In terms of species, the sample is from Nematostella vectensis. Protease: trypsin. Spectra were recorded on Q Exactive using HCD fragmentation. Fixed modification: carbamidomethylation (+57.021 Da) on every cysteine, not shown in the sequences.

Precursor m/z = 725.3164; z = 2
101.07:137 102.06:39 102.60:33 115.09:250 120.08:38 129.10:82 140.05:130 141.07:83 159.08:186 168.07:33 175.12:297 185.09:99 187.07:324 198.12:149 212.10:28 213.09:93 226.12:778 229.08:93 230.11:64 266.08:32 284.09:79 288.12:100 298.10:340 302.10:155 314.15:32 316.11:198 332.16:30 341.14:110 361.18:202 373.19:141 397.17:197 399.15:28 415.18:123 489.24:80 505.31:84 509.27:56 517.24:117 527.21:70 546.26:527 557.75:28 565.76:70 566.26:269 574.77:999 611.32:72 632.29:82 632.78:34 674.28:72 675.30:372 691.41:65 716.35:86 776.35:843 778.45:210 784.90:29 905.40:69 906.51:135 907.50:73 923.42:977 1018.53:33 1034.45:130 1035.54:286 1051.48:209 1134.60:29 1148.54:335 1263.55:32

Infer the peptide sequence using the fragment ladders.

With m/z 725.3164 and charge 2+, the precursor has a neutral mass of 1448.618 Da.

We read the y series from the C-terminus, starting from water plus a proton (19.018):
y1 175.12: +156.10 = R
y(n) 361.18: +186.06 = tentatively W, or A + D, or E + G, order unknown
y(n) 489.24: +128.06 = Q
y(n) 546.26: +57.02 = G
y(n) 675.30: +129.04 = E
y(n) 776.35: +101.05 = T
y(n) 923.42: +147.07 = F
y(n) 1051.48: +128.06 = Q
y(n) 1148.54: +97.06 = P
The gap from the last y ion to the whole peptide (MH+) is 301.09, which corresponds to residues not identified by this step

b ions: N-terminus first, starting mass one proton (1.007):
b(n) 187.07: +186.06 = tentatively W, or A + D, or E + G, order unknown
b(n) 302.10: +115.03 = D
b(n) 399.15: +97.05 = P
b(n) 527.21: +128.06 = Q
b(n) 674.28: +147.07 = F

The steps fix [186.06 Da]DPQFTEGQ[186.06 Da]R, where a mass stands for residues that they leave open.

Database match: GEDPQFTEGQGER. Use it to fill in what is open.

GE accounts for the 186.06 gap (calc. 186.064).
GE accounts for the 186.06 gap (calc. 186.064).
Calculated mass 1448.617 Da; observed 1448.618 Da.

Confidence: secure
Assigned peaks:
| m/z | ion |
|---|---|
| 101.07 | imm(Q) |
| 102.06 | imm(E) |
| 120.08 | imm(F) |
| 159.08 | a2 |
| 175.12 | y1 |
| 185.09 | int DP-CO |
| 187.07 | b2 |
| 198.12 | int PQ-CO |
| 213.09 | int DP |
| 226.12 | int PQ |
| 284.09 | b3-H2O |
| 288.12 | int TEG |
| 302.10 | b3 |
| 341.14 | int DPQ |
| 361.18 | y3 |
| 373.19 | int PQF |
| 399.15 | b4 |
| 489.24 | y4 |
| 517.24 | y9-H2O++ |
| 527.21 | b5 |
| 546.26 | y5 |
| 565.76 | y10-H2O++ |
| 566.26 | y10-NH3++ |
| 574.77 | y10++ |
| 632.29 | y11++ |
| 674.28 | b6 |
| 675.30 | y6 |
| 776.35 | y7 |
| 923.42 | y8 |
| 1034.45 | y9-NH3 |
| 1051.48 | y9 |
| 1148.54 | y10 |